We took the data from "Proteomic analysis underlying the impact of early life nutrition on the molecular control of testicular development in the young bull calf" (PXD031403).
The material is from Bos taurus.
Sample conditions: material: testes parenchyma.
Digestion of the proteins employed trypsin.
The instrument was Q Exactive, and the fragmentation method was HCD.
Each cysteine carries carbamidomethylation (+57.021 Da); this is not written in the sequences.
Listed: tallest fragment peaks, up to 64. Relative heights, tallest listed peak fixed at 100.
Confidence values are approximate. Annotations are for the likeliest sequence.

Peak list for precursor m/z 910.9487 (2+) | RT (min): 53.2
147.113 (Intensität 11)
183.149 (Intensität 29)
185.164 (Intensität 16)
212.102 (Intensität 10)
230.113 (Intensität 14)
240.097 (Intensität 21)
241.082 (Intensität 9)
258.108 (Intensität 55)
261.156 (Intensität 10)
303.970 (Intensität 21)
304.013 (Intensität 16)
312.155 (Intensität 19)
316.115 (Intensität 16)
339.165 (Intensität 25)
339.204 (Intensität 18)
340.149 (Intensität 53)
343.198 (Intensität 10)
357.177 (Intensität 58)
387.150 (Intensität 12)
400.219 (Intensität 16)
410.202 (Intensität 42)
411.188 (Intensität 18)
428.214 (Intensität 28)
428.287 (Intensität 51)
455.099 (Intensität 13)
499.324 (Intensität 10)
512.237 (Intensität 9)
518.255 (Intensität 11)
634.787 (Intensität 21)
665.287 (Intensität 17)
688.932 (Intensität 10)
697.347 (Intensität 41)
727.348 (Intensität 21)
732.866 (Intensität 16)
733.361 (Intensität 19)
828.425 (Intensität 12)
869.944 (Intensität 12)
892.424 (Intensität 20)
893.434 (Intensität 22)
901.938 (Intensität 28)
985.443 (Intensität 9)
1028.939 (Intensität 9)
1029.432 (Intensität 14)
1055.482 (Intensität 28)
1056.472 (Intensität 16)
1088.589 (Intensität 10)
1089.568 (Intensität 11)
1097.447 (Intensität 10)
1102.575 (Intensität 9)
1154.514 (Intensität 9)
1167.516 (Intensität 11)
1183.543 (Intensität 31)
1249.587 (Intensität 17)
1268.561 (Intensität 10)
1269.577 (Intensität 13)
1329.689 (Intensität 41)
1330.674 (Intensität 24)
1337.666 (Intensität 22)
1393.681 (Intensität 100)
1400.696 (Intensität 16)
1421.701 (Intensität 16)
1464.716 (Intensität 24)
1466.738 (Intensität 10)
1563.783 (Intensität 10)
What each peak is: y1 = 147.113; y2 = 261.156; y4 = 518.255; y5 = 665.287; y7 = 892.424; y8 = 1055.482; y9 = 1183.543; y11 = 1393.681; y11++ = 697.347; y12 = 1464.716; y12++ = 732.866; y13 = 1563.783; b2 = 258.108; b3 = 357.177; b4 = 428.214; y7-CH4SO = 828.425; y11-CH4SO = 1329.689; b2-H2O = 240.097; b2-NH3 = 241.082; b3-H2O = 339.165; b3-NH3 = 340.149; b4-H2O = 410.202; b4-NH3 = 411.188; a2 = 230.113; a4 = 400.219; prec-H2O++ = 901.938; PIQ internal = 339.204; y7 isotope = 893.434
Top candidate: QEVAPIQYNIM(ox)EQNK
Probability correct: 99%
Modifications: oxidation on M11 | Elemental formula: C78H125N21O27S | Calculated mass: 1819.8774 Da | Matched intensity: 59% | Source protein: Roundabout guidance receptor 1 (ROBO1, A0AAA9SYD9) | Neutral mass: 1819.883 Da | Stretches of unproven order: Q1-E2, P5-I6, N9-I10, E12-Q13